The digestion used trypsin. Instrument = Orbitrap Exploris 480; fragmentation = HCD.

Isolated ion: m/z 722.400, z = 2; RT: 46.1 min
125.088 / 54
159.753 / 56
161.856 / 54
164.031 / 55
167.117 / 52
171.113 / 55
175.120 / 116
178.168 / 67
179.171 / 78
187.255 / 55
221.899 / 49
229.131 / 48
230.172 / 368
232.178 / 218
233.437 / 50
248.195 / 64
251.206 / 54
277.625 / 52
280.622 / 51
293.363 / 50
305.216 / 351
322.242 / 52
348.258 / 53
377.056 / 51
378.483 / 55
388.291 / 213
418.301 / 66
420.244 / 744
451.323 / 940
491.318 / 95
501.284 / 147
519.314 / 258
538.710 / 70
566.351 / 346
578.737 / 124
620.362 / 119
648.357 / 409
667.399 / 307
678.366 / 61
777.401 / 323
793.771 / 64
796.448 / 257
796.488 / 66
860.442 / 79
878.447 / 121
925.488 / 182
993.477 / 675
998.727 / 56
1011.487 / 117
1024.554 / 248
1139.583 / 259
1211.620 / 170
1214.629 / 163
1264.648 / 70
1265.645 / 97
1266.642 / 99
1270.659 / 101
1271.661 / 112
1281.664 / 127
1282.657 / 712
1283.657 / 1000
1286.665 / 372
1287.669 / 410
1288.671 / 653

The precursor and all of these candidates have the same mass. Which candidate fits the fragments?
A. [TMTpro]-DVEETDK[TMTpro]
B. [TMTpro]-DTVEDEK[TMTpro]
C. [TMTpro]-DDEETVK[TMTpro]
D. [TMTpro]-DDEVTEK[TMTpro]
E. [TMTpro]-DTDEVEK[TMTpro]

A
The b and y ions that match come to 12 for A, 5 for B, 4 for C, 4 for D and 4 for E.

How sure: 0.99
Peak annotations:
- tag ion, 305.216
- b1, 420.244
- y1, 451.323
- a2, 491.318
- b2, 519.314
- y2, 566.351
- a3, 620.362
- b3, 648.357
- y3, 667.399
- b4, 777.401
- y4, 796.448
- b5-H2O, 860.442
- b5, 878.447
- y5, 925.488
- b6, 993.477
- y6, 1024.554